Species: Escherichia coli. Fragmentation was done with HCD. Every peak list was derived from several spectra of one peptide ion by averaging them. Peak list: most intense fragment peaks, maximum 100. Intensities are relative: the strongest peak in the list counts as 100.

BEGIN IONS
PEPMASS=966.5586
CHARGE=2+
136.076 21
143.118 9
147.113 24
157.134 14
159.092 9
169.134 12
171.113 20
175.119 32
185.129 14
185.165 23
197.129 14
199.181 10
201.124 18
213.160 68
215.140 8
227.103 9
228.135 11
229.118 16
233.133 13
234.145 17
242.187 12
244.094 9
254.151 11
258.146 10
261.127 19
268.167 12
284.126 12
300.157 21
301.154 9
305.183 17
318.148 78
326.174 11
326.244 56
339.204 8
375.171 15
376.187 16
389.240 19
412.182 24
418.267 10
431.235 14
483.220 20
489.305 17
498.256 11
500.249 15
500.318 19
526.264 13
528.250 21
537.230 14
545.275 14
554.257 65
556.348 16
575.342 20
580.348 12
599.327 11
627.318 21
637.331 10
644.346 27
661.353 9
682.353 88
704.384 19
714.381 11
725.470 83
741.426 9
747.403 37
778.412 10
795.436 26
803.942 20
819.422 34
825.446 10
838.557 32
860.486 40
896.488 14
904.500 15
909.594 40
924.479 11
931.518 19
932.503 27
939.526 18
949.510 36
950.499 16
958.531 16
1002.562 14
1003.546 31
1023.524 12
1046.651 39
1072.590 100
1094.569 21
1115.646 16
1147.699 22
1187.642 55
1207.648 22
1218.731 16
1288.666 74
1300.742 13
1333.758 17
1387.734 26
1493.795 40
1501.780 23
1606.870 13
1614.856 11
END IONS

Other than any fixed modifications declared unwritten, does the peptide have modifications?
Yes. To be listed: carbamidomethylation on C5.

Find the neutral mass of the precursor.
It is 1931.103 Da, since (m/z − 1.00728) × 2 gives that value.

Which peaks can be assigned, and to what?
{"175.119": "y(1) +R", "725.470": "y(6)", "838.557": "y(7) +L", "909.594": "y(8) +A", "1046.651": "y(9) +H", "1147.699": "y(10) +T", "1218.731": "y(11) +A", "1333.758": "y(12) +D", "1493.795": "y(13) +C(+57.02)", "747.403": "y(13)++", "1606.870": "y(14) +I", "803.942": "y(14)++", "860.486": "y(15)++ +L", "213.160": "b(2) +VL", "326.244": "b(3) +L", "714.381": "b(6) +IC(+57.02)D", "1023.524": "b(9) +ATH", "1094.569": "b(10) +A", "1207.648": "b(11) +L", "795.436": "y(14)-NH3++", "185.165": "a(2)", "339.204": "PIQ internal"}

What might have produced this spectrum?
VLLIC(+57.02)DATHALPIQVLR
Est. probability: 0.99

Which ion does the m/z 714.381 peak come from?
The ion observed at m/z 714.381 is b(6). It represents the first 6 residues (VLLICD), charge 1+.

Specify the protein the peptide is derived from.
Cell shape-determining protein MreC (mreC, P16926), residues 171 to 187.

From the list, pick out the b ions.
b2, b3, b6, b9, b10 and b11.

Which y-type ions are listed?
y1, y6, y7, y8, y9, y10, y11, y12, y13, y14 and y15.